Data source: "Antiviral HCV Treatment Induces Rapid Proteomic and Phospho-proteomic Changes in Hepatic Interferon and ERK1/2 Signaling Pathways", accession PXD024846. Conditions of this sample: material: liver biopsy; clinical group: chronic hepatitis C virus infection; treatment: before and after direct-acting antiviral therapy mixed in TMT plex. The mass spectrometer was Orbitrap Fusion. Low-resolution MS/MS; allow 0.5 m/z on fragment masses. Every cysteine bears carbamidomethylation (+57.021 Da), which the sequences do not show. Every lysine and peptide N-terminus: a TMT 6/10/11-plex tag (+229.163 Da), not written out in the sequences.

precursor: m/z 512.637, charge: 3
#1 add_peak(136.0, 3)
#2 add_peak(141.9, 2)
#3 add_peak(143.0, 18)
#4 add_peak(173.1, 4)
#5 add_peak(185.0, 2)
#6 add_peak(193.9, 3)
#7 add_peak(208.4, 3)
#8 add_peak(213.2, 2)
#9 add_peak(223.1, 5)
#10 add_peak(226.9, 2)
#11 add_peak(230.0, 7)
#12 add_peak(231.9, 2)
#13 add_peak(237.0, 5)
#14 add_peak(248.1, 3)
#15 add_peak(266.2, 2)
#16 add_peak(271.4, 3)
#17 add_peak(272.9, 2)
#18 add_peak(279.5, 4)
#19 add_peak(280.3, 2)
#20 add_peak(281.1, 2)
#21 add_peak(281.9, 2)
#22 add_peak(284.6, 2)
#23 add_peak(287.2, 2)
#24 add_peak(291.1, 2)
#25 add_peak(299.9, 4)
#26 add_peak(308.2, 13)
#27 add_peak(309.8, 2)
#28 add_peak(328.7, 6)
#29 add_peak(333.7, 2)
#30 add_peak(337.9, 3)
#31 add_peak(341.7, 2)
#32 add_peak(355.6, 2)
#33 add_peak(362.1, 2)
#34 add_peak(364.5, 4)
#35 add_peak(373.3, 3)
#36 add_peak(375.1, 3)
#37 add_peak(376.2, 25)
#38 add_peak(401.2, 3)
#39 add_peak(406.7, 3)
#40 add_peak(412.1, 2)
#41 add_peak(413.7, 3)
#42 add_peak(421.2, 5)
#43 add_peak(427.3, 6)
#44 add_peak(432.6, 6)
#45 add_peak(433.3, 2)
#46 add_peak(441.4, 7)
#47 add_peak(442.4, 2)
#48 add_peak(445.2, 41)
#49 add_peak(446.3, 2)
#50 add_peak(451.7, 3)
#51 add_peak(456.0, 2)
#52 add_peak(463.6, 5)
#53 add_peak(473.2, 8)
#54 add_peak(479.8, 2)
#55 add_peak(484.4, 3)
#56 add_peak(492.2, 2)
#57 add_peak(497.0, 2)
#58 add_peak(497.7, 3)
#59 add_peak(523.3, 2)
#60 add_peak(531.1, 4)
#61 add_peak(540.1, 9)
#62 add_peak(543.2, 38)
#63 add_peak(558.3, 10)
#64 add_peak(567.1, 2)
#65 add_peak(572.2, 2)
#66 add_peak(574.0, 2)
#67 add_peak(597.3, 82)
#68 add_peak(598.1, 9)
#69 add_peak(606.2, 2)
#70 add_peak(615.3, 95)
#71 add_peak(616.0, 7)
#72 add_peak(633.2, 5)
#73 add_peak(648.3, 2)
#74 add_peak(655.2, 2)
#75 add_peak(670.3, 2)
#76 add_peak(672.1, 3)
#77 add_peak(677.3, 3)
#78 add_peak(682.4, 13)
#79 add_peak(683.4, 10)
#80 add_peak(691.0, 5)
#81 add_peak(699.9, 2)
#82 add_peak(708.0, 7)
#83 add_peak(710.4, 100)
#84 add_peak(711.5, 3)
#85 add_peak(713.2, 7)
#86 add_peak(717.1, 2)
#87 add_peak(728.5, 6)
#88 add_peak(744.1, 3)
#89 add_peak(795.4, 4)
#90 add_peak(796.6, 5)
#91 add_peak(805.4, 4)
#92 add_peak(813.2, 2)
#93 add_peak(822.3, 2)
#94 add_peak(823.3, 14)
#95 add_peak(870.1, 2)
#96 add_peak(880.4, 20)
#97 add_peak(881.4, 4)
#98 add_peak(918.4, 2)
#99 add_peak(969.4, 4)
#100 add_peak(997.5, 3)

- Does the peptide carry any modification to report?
  Yes, the peptide is modified: phosphorylation on S10.

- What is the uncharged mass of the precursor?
  In daltons, 1534.889, from (m/z − 1.00728) × 3.

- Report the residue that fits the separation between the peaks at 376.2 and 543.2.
  Observed 167.0, residue mass 167.0, matched to serine (S) with phosphorylation.

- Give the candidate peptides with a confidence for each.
  1. GPGVGLLGIS[+79.9663]K (confidence 0.99)

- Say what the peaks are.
  287.2 [b1]; 308.2 [y4-98^2]; 376.2 [y1]; 413.7 [y5^2]; 445.2 [y2-98]; 446.3 [y2-98 13C]; 540.1 [b4]; 543.2 [y2]; 558.3 [y3-98]; 597.3 [b5]; 598.1 [b5 13C]; 615.3 [y4-98]; 710.4 [b6]; 711.5 [b6 13C]; 713.2 [y4]; 728.5 [y5-98]; 823.3 [b7]; 880.4 [b8]; 881.4 [b8 13C]